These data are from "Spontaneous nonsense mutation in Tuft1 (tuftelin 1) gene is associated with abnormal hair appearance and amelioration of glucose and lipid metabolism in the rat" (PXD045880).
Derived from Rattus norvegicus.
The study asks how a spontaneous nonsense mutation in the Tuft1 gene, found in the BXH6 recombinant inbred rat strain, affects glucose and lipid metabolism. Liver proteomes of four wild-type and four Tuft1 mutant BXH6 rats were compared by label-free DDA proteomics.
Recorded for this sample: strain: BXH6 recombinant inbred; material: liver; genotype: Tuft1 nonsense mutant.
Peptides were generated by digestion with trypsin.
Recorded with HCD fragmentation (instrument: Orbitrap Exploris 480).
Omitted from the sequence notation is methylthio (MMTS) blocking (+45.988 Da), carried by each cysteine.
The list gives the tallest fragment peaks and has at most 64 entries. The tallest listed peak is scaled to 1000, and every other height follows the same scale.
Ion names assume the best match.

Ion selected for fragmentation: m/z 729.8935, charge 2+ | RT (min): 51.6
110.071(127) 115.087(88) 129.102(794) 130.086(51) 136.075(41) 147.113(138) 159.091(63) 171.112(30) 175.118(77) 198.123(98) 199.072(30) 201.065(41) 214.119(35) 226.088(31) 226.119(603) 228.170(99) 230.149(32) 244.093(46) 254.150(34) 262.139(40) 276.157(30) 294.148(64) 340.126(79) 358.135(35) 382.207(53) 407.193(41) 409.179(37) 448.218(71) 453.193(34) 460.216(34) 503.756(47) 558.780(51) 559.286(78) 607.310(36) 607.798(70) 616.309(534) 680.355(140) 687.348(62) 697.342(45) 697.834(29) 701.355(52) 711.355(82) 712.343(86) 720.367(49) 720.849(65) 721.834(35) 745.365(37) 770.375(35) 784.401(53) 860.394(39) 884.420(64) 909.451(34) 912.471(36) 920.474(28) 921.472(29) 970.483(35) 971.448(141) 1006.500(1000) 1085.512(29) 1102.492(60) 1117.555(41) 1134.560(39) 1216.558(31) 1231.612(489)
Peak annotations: 1006.50 y8; 129.10 y1-H2O; 226.12 internal PQ; 616.31 y10++; 1231.61 y10; 680.36 y11++; 147.11 y1; 228.17 b2; 198.12 internal PQ-CO; 559.29 internal PSFQV; 448.22 y3; 607.80 y10-NH3++; 159.09 Imm-W; 558.78 y9-H2O++; 130.09 y1-NH3; 503.76 y8++; 262.14 y2; 1134.56 y9; 745.37 internal PSFQVW; 607.31 y10-H2O++; 909.45 y7; 460.22 internal QPSF
Matches:
1. VKPQPSFQVWDK [99%]
Theoretical neutral mass: 1457.7667 Da | Precursor mass error: +3.9 ppm | Explained intensity: 68% | Bond coverage: 8 of 11 | Source protein: Beta-galactoside alpha-2,6-sialyltransferase 1 (St6gal1, P13721) | Residues: 84-95 | Taxon: Rattus norvegicus | Precursor neutral mass: 1457.772 Da | Stretches of unproven order: S6-V9